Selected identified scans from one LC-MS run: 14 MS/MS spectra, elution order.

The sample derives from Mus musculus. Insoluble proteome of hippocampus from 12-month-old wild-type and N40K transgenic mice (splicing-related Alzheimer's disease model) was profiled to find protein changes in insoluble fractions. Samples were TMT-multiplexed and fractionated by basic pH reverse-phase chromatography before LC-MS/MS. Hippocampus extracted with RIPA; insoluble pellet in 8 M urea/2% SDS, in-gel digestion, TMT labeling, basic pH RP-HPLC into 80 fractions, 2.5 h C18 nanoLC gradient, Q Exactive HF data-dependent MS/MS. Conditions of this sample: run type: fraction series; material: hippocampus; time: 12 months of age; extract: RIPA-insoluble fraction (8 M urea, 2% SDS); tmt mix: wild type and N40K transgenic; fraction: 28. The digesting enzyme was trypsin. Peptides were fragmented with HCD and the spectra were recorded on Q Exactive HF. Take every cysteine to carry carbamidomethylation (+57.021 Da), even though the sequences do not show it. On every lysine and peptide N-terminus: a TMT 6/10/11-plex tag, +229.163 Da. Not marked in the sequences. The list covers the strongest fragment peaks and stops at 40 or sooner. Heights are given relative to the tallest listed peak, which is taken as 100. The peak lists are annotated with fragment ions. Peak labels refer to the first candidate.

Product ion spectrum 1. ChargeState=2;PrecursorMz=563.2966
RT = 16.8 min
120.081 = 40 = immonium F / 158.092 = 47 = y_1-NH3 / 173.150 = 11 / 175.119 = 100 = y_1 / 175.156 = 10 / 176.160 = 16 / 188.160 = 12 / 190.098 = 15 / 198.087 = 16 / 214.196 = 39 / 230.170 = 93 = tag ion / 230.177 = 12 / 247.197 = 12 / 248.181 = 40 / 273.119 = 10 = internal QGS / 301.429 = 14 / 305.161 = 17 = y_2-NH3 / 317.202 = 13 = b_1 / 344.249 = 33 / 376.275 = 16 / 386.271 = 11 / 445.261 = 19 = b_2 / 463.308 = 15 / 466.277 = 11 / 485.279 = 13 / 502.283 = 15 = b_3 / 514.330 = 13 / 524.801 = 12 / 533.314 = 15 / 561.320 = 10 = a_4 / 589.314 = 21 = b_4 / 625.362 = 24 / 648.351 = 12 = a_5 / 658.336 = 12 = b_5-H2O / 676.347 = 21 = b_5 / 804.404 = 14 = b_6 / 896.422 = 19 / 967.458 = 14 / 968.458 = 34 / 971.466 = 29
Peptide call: SQGSSQFR
Assignment confidence: very strong
Modified residues: only the fixed ones | Chemical formula: C44[13C]4H77N14[15N]O16 | Cleavages seen: 7 of 7 | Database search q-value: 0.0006 | Protein: Serine/threonine-protein phosphatase 2A 56 kDa regulatory subunit alpha isoform (Ppp2r5a, Q6PD03) | Location: 38-45 | Observed mass: 1124.579 Da

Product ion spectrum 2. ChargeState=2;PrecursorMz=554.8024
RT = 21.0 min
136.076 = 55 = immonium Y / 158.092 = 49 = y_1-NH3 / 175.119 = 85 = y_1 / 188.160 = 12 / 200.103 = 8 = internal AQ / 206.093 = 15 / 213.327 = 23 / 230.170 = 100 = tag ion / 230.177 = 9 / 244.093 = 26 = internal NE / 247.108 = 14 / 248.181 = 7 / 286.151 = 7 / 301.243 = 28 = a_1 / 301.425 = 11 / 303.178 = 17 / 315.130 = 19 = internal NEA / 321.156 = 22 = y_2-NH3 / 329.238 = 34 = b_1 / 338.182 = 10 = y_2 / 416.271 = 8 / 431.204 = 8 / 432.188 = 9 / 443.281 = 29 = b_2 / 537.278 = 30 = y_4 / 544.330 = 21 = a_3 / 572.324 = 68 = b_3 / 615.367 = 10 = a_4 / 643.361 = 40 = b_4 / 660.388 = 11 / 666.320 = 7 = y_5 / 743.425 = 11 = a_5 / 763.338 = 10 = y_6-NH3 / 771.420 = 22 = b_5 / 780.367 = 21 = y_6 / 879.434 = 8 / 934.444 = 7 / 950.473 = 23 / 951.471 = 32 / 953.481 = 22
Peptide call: VNEAQYR
Assignment confidence: very strong
Modified residues: only the fixed ones | Chemical formula: C45[13C]4H78N13[15N]O15 | Cleavages seen: 6 of 6 | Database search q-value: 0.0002 | Observed mass: 1107.590 Da

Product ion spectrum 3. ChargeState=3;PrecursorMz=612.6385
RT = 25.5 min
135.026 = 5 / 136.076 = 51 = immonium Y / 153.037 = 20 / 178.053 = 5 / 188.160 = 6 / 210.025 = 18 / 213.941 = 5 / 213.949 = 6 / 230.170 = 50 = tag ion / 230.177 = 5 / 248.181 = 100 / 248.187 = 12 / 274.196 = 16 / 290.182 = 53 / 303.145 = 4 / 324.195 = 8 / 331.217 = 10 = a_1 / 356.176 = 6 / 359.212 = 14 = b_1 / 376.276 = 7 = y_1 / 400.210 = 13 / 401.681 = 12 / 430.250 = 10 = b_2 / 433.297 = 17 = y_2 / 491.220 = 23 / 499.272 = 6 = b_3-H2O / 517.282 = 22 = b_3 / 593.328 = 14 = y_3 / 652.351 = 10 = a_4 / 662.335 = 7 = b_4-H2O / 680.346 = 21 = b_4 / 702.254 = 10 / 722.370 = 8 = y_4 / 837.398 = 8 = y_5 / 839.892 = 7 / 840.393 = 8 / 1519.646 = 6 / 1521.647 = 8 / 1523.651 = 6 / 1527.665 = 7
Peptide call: EASYYRDECGK
Assignment confidence: very strong
Modified residues: only the fixed ones | Chemical formula: C73[13C]8H124N18[15N]2O26S | Cleavages seen: 9 of 10 | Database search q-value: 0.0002 | Protein: ERC protein 2 (Erc2, Q6PH08) | Location: 711-721 | Observed mass: 1834.894 Da

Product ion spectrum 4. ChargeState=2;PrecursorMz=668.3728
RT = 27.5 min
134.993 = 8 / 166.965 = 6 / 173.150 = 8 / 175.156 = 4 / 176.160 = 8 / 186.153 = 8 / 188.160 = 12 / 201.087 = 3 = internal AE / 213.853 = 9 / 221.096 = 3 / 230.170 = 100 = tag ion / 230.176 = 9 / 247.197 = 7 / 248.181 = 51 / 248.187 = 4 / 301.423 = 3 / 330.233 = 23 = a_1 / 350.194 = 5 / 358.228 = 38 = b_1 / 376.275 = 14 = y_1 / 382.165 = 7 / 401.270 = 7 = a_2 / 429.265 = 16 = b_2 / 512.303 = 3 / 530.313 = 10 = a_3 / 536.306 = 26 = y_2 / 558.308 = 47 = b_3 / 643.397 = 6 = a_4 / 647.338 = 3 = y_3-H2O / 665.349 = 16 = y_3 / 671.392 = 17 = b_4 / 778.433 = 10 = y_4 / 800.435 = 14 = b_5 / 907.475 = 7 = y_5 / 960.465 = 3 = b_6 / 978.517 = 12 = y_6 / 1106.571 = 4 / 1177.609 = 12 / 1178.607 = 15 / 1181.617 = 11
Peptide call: QAEIECK
Assignment confidence: very strong
Modified residues: only the fixed ones | Chemical formula: C51[13C]8H100N12[15N]2O18S | Cleavages seen: 6 of 6 | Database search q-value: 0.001 | Protein: Ecotropic viral integration site 5 protein (Evi5, P97366) | Location: 636-642 | Observed mass: 1334.731 Da

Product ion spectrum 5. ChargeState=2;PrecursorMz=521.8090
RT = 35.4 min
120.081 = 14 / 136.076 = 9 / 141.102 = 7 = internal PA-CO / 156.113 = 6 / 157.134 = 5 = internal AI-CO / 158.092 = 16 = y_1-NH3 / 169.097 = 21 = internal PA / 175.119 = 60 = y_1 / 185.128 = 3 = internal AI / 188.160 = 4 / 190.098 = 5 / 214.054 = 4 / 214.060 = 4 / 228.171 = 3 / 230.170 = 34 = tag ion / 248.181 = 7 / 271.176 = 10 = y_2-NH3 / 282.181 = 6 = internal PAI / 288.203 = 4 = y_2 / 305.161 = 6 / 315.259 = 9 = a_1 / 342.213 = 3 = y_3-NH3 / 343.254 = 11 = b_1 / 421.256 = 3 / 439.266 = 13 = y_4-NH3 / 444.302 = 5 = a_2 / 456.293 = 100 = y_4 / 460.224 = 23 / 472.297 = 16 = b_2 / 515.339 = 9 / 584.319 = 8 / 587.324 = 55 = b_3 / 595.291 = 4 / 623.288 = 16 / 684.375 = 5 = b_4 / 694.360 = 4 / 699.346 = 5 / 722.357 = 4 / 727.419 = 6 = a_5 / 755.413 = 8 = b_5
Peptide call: LEDPAIR
Assignment confidence: strong
Alternative assignments: LEDPALR - very weak
Leucine and isoleucine cannot be told apart here.
Modified residues: only the fixed ones | Chemical formula: C43[13C]4H80N11[15N]O14 | Cleavages seen: 6 of 6 | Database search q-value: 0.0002 | Observed mass: 1041.603 Da

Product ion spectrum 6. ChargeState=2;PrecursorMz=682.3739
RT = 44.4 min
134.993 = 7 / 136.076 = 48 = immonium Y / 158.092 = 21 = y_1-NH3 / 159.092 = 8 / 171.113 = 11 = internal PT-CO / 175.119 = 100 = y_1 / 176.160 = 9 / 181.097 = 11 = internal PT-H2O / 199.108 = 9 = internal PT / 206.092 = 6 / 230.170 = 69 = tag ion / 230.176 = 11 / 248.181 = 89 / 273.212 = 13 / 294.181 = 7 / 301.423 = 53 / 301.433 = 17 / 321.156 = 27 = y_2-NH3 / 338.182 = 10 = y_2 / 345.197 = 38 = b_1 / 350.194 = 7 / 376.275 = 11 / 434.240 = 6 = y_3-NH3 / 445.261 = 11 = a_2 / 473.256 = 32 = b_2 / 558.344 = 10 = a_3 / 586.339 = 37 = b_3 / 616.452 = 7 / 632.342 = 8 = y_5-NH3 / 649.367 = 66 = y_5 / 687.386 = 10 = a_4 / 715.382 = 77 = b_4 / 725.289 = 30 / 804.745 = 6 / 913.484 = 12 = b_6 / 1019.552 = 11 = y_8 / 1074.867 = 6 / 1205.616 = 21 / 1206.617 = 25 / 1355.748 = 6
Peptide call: DQLEPTLYR
Assignment confidence: very strong
Modified residues: only the fixed ones | Chemical formula: C58[13C]4H99N14[15N]O19 | Cleavages seen: 7 of 8 | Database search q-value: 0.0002 | Protein: Single-pass membrane and coiled-coil domain-containing protein 3 (Smco3, Q8BQM7) | Location: 89-97 | Observed mass: 1362.733 Da

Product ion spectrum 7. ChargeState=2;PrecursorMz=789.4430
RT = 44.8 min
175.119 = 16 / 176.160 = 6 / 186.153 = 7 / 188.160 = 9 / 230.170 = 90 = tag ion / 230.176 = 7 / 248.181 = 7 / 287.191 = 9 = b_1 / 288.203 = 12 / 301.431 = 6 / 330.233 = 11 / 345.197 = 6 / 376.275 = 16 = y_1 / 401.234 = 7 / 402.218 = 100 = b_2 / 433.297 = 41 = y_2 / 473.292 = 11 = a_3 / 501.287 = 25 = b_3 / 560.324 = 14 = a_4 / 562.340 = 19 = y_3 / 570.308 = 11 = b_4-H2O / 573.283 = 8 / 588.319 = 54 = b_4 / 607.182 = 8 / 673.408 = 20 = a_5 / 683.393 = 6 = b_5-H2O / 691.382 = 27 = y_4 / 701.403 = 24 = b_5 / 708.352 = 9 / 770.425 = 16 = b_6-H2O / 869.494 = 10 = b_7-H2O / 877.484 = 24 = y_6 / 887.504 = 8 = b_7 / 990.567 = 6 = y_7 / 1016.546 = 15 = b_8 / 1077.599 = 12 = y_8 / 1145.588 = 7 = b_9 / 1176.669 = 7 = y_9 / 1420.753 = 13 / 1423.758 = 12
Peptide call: GDVSISVEEGK
Assignment confidence: very strong
Modified residues: only the fixed ones | Chemical formula: C62[13C]8H118N14[15N]2O24 | Cleavages seen: 9 of 10 | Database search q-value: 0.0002 | Protein: Bifunctional glutamate/proline--tRNA ligase (Eprs1, Q8CGC7) | Location: 26-36 | Observed mass: 1576.871 Da

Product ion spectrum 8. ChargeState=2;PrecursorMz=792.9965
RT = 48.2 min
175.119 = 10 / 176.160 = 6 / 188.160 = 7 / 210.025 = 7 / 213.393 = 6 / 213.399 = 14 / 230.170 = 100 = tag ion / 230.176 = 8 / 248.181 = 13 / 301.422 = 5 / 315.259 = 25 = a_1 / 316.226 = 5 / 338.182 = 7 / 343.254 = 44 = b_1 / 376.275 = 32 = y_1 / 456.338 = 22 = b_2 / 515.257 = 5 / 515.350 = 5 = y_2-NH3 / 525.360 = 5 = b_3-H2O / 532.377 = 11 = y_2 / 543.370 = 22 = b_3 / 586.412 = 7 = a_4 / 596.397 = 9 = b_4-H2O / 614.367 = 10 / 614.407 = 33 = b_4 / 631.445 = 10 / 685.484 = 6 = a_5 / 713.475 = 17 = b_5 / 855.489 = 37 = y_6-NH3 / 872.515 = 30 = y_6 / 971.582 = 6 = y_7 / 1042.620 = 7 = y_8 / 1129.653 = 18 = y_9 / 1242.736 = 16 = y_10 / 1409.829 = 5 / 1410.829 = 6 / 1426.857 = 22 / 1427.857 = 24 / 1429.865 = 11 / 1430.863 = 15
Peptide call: LLSAVPGGERK
Assignment confidence: very strong
Modified residues: only the fixed ones | Chemical formula: C65[13C]8H127N17[15N]2O19 | Cleavages seen: 7 of 10 | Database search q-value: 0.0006 | Protein: IQ motif and SEC7 domain-containing protein 2 (Iqsec2, Q5DU25) | Location: 1036-1046 | Observed mass: 1583.978 Da

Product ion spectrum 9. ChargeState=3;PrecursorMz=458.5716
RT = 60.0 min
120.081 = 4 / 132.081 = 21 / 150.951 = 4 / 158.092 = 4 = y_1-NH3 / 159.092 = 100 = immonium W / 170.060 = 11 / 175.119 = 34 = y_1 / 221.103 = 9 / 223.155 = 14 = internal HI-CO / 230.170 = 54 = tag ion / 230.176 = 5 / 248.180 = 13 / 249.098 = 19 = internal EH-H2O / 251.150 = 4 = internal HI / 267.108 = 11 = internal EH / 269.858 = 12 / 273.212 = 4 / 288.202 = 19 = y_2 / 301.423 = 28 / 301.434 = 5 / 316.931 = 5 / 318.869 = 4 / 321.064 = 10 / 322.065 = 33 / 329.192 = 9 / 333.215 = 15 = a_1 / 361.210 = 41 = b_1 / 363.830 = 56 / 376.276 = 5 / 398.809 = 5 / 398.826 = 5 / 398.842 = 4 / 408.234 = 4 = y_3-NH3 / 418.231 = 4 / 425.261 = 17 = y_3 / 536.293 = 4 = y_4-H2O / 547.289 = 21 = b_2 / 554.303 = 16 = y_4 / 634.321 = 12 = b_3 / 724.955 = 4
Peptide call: MWSWEHIR
Assignment confidence: very strong
Modified residues: only the fixed ones | Chemical formula: C61[13C]4H93N16[15N]O14S | Cleavages seen: 7 of 7 | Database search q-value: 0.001 | Protein: Intermembrane lipid transfer protein VPS13A (Vps13a, Q5H8C4) | Location: 349-356 | Observed mass: 1372.693 Da

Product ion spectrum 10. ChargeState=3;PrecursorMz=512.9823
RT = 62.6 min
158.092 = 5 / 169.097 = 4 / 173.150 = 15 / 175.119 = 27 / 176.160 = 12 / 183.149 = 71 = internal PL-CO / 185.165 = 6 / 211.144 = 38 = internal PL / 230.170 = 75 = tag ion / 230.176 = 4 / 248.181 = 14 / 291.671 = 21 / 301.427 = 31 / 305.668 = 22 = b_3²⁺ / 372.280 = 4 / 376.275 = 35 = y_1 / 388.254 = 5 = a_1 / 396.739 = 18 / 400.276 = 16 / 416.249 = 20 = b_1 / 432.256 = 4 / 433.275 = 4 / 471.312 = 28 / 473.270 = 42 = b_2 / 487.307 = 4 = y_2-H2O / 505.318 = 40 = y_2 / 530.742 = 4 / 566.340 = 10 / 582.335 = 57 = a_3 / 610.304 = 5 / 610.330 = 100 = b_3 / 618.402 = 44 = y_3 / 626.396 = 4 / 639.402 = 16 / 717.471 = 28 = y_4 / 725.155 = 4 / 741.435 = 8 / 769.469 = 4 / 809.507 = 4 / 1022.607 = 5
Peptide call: WGHPLVIEK
Assignment confidence: very strong
Modified residues: only the fixed ones | Chemical formula: C68[13C]8H119N15[15N]2O16 | Cleavages seen: 7 of 8 | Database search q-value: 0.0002 | Protein: Acyl-CoA dehydrogenase family member 11 (Acad11, Q80XL6) | Location: 414-422 | Observed mass: 1535.925 Da

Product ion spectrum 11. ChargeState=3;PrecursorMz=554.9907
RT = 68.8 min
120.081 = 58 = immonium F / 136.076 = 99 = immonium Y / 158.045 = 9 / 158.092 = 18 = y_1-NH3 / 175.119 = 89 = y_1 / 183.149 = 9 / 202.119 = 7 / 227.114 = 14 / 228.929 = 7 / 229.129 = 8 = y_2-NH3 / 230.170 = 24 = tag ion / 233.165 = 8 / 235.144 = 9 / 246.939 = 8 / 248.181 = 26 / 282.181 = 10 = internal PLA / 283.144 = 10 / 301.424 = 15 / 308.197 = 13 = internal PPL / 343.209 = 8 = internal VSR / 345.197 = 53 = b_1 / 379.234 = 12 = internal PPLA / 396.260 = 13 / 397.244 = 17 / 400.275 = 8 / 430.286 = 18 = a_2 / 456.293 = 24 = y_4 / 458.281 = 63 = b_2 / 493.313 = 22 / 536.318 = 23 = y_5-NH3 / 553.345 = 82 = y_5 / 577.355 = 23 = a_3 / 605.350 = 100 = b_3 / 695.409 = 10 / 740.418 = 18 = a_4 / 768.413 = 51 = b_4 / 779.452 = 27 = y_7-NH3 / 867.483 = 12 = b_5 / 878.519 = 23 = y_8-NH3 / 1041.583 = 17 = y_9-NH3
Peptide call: DLFYVSRPPLAR
Assignment confidence: very strong
Modified residues: only the fixed ones | Chemical formula: C75[13C]4H124N19[15N]O19 | Cleavages seen: 8 of 11 | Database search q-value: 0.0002 | Protein: Ras/Rap GTPase-activating protein SynGAP (Syngap1, F6SEU4) | Location: 804-815 | Observed mass: 1661.950 Da

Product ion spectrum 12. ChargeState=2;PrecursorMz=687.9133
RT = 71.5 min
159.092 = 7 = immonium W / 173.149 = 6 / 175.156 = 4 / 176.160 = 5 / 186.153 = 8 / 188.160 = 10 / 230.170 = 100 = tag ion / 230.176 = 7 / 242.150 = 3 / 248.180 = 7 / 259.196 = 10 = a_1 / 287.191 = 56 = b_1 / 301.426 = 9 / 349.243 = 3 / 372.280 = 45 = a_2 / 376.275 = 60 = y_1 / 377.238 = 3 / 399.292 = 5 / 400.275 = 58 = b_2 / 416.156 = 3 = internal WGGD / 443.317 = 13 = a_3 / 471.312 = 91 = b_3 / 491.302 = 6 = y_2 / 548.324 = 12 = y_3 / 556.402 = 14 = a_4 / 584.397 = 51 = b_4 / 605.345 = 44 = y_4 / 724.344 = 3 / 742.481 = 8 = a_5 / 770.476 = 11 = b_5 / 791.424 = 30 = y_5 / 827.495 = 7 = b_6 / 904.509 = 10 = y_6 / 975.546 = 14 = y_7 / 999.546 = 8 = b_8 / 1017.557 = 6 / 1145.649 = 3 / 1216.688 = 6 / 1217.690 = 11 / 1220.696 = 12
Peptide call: GIALWGGDK
Assignment confidence: very strong
Modified residues: only the fixed ones | Chemical formula: C58[13C]8H105N13[15N]2O16 | Cleavages seen: 8 of 8 | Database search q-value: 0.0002 | Protein: Eukaryotic translation initiation factor 3 subunit B (Eif3b, Q8JZQ9) | Location: 345-353 | Observed mass: 1373.812 Da

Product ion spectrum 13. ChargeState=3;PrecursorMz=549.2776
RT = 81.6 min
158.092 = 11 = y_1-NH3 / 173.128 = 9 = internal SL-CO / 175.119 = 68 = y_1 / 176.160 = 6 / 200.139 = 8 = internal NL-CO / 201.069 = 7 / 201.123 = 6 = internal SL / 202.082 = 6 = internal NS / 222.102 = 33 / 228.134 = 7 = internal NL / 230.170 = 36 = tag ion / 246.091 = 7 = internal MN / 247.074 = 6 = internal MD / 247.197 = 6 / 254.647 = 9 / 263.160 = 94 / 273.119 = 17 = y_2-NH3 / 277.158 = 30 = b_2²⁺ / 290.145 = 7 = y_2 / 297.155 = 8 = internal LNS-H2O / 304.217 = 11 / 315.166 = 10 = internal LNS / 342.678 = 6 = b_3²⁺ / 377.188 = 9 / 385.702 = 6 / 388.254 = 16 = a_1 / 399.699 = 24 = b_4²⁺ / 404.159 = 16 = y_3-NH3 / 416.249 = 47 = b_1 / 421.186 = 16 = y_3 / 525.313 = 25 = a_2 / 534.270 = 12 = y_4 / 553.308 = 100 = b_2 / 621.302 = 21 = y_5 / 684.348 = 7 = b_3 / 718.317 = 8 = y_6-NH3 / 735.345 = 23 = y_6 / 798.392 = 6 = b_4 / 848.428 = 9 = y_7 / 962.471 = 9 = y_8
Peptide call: WHMNLNSLMDR
Assignment confidence: very strong
Modified residues: only the fixed ones | Chemical formula: C68[13C]4H113N20[15N]O19S2 | Cleavages seen: 10 of 10 | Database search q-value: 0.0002 | Protein: Endonuclease domain-containing 1 protein (Endod1, Q8C522) | Location: 174-184 | Observed mass: 1644.811 Da

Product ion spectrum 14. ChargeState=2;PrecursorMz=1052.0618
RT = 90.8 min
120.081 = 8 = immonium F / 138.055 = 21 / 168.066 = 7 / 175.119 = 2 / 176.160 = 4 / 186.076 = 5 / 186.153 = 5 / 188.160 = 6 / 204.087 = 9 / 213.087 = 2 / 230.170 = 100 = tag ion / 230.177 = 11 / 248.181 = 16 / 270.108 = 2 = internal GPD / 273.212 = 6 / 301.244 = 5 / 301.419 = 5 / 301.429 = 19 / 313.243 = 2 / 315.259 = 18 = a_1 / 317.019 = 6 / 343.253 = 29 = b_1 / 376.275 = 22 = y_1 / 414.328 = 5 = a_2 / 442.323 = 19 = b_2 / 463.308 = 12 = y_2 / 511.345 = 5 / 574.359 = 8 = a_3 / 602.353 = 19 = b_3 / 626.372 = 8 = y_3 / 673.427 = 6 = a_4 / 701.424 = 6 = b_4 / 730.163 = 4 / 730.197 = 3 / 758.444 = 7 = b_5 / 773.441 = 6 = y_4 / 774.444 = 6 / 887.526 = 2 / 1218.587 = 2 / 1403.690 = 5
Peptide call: LVCVGPDCSLFYSK
Assignment confidence: strong
Modified residues: only the fixed ones | Chemical formula: C89[13C]8H153N19[15N]2O26S2 | Cleavages seen: 9 of 13 | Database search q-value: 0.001 | Protein: Cysteine-rich DPF motif domain-containing protein 1 (Cdpf1, Q8R3A2) | Location: 70-83 | Observed mass: 2102.109 Da